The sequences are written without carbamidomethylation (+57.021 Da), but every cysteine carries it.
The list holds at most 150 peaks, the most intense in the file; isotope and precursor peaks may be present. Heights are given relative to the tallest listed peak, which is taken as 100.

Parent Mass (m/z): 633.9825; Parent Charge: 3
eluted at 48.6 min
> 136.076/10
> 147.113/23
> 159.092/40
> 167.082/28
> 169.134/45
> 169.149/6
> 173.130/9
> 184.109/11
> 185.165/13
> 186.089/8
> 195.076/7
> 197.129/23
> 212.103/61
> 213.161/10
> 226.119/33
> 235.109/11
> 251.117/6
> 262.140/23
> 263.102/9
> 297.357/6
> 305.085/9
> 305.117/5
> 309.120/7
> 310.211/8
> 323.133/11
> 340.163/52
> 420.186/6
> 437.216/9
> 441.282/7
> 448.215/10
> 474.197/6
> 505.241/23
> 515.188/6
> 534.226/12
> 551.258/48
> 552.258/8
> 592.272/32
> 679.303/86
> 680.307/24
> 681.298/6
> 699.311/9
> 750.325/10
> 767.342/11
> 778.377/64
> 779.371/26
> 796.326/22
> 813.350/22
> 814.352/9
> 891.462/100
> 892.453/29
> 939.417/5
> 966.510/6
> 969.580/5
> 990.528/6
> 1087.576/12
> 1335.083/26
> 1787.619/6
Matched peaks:
147.113 → y1
262.140 → y2
448.215 → y3
505.241 → y4
592.272 → y5
679.303 → y6
340.163 → y6^2+
778.377 → y7
891.462 → y8
990.528 → y9
1087.576 → y10
263.102 → b2
474.197 → b4
699.311 → b6
813.350 → b7
681.298 → b6-18
796.326 → b7-17
235.109 → a2
169.134 → int. PV-28
184.109 → int. PN-28
185.165 → int. VI-28
197.129 → int. PV
212.103 → int. PN
213.161 → int. VI
226.119 → int. PQ
310.211 → int. PVI
437.216 → int. PNPQ
551.258 → int. PNPQN
159.092 → immonium W
552.258 → int. PNPQN isotope
680.307 → y6 isotope
814.352 → b7 isotope
Likeliest peptide: (fo)-FSPNPQNPVIVSSGWDK - 0.55 or FS(fo)PNPQNPVIVSSGWDK - 0.25
Neutral mass: 1898.926 Da

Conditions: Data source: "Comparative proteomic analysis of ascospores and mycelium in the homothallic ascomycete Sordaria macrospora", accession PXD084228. Organism of origin: Sordaria macrospora. The study compares the proteomes of wild-type Sordaria macrospora sexual spores (ascospores) and vegetative mycelium to understand spore stress resistance. Three biological replicates per stage were analysed by label-free quantitative LC-MS after gel fractionation of each sample. Recorded for this sample: genotype: wild type; medium: SWG medium. Proteins were digested with trypsin. Instrument: Q Exactive HF, HCD.